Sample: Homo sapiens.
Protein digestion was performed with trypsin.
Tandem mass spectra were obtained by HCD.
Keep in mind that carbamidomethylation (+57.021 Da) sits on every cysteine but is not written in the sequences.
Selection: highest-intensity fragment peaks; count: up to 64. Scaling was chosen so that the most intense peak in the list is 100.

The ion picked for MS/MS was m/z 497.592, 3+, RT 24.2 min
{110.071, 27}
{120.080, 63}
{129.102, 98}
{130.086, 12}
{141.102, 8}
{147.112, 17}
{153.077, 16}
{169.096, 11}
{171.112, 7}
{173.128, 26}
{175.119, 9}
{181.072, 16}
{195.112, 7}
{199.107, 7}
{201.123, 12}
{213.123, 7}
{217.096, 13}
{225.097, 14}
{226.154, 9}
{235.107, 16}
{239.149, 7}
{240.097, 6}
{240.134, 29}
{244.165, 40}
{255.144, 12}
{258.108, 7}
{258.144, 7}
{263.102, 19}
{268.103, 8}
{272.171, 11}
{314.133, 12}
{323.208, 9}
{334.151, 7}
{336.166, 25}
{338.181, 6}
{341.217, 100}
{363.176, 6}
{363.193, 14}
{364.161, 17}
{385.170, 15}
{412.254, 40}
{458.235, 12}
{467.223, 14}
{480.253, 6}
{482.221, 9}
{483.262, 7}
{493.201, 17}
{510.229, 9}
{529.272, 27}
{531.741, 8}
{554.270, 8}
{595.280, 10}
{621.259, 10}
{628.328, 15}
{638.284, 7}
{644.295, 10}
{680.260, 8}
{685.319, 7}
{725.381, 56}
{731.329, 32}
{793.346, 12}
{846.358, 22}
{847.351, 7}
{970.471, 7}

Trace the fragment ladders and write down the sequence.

Precursor at m/z 497.592 and 3+, hence neutral mass 1489.754 Da.

From a start of water plus a proton (19.018), the y ions read from the C-terminal end:
y1 147.112: +128.094 = K
y2 244.165: +97.053 = P
y3 341.217: +97.052 = P
y4 412.254: +71.037 = A
y6 628.328: +216.074 = tentatively D + T, or E + S, order unknown
y7 725.381: +97.053 = P
Remaining mass between the last y ion and MH+: 765.38 = an open gap

Starting from a proton (1.007), the b series reads from the N-terminus:
b1 181.072: +180.065 = H with the terminal +43.01
b2 268.103: +87.031 = S
b4 510.229: +242.126 = tentatively E + L/I, or K + N, order unknown
b5 638.284: +128.055 = Q

Given the precursor mass, the b ion at 638.284 and the y ion at 725.381 break bonds that are 128.10 apart: K

These singly charged ions give only part of the sequence: [+43.0058]-HS<gap 242.126>QKP<gap 216.074>APPK.

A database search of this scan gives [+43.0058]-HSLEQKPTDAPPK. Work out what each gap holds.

Gap 242.126 -> LE (242.127)
Gap 216.074 -> TD (216.075)
Whole peptide: calculated 1489.753 Da, measured 1489.754.

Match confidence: 99%
Labelled peaks: 147.112 (y1+); 244.165 (y2+); 341.217 (y3+); 171.112 (y3++); 412.254 (y4+); 628.328 (y6+); 725.381 (y7+); 363.193 (y7++); 181.072 (b1+); 268.103 (b2+); 510.229 (b4+); 638.284 (b5+); 129.102 (y1-H2O+); 130.086 (y1-NH3+); 226.154 (y2-H2O+); 323.208 (y3-H2O+); 363.176 (b3-H2O+); 621.259 (b5-NH3+); 531.741 (b9-NH3++); 153.077 (a1+); 314.133 (internal-PTD); 385.170 (internal-PTDA); 482.221 (internal-PTDAP); 110.071 (Imm-H)